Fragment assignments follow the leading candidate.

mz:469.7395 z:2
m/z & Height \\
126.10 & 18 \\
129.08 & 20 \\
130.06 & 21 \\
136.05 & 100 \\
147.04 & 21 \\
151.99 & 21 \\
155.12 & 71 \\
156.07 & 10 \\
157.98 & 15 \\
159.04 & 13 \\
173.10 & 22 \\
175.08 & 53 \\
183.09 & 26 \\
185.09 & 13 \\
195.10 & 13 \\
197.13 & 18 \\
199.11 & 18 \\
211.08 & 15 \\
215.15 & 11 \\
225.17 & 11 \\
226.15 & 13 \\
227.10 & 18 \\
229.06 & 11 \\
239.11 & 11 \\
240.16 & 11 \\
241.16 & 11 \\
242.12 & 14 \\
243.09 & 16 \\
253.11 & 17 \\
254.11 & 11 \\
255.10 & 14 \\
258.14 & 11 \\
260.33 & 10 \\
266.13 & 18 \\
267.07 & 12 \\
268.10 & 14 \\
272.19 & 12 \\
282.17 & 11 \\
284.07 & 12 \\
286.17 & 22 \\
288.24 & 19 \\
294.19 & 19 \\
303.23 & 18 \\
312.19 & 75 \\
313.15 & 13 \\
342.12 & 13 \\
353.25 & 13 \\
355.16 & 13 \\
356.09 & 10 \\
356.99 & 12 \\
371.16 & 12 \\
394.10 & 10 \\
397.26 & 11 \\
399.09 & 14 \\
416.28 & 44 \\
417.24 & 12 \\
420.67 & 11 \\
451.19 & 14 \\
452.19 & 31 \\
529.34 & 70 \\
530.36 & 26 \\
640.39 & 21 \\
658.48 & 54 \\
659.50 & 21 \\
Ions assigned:
y1 +R	175.08
y4 +AIG	416.28
y5 +L	529.34
y6 +E	658.48
b2-H3PO4	183.09
b3-H3PO4	312.19
a2	253.11
y4 isotope	417.24
y5 isotope	530.36
y6 isotope	659.50
Interpretation: S[Phospho]LELAIGR
Assignment confidence: secure
Runners-up: none close
PTMs: phosphorylation on S1 | Chemical formula: C37H68N11O15P | Precursor error: +1.1 ppm | Neutral mass: 937.464 Da | Stretches of unproven order: S1-L2, A5-G7

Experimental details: organism=Mus musculus. The mass spectrometer was Orbitrap Fusion Lumos. Fragment masses are of low resolution, good to about 0.5 m/z.